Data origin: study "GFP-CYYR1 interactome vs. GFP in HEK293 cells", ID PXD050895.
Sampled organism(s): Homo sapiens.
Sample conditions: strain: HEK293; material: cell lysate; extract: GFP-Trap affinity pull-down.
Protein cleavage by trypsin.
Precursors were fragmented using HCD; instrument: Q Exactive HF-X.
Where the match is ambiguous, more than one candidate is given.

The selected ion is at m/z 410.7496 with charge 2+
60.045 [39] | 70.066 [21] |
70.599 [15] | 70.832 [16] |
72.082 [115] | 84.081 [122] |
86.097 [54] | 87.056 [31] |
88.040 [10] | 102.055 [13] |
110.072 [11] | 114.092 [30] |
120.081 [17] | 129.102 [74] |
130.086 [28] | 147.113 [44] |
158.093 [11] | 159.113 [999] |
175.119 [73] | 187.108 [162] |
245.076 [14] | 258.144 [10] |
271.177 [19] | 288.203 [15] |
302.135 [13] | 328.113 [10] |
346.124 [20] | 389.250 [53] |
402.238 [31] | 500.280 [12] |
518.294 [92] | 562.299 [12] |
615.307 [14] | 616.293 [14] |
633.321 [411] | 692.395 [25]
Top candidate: KGLFVEK, probability 90%
Modifications: none
Chemical formula: C39H65N9O10
Intensity explained: 20%
Bond coverage: 2 of 6
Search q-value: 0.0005
Protein: Ubiquitin carboxyl-terminal hydrolase 24 (USP24, Q9UPU5)
Residues: 2105-2111
Protein's organism: Homo sapiens
Observed mass: 819.485 Da
Order not shown by the fragments: G2-E6
Fragment ions: Imm-V 72.082, Imm-K-NH3 84.081, Imm-L/I 86.097, Imm-E 102.055, Imm-F 120.081, y1-H2O 129.102, y1-NH3 130.086, y1 147.113, y2-H2O 258.144, p-NH3++ 402.238, y6 692.395
Probable co-eluting peptide: SVDETLR [z=2] - y1 175.119, b2 187.108, y2 288.203, b3 302.135, y3 389.250, y4 518.294, y5 633.321